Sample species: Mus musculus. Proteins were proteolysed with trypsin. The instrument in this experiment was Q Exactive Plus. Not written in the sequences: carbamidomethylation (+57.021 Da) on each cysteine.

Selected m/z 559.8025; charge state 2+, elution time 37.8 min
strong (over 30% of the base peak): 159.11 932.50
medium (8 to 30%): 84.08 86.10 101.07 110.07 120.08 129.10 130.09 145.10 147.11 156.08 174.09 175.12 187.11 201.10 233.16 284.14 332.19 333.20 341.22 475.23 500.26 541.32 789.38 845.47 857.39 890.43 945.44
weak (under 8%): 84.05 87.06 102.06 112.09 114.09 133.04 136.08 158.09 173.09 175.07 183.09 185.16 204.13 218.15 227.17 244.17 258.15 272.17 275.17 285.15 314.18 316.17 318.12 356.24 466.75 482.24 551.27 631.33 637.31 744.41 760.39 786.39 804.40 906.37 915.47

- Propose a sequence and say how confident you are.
  SVSTLRPCAK
Match confidence: confident

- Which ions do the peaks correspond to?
  147.11 is y(1) +K; 218.15 is y(2) +A; 475.23 is y(4) +PC; 631.33 is y(5) +R; 316.17 is y(5) 2+; 744.41 is y(6) +L; 845.47 is y(7) +T; 932.50 is y(8) +S; 466.75 is y(8) 2+; 187.11 is b(2) +SV; 129.10 is y(1)-H2O; 130.09 is y(1)-NH3; 915.47 is y(8)-NH3; 314.18 is b(6)-NH3 2+; 159.11 is a(2); 84.08 is imm. K-NH3; 86.10 is imm. L/I; 112.09 is imm. R-NH3; 133.04 is imm. C(cam)

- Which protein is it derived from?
  Protein MON2 homolog (Mon2, Q80TL7), residues 204 to 213.

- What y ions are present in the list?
  y1, y2, y4, y5, y6, y7 and y8.

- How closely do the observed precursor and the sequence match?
  We calculate m/z 559.8030, so the error is -0.8 ppm.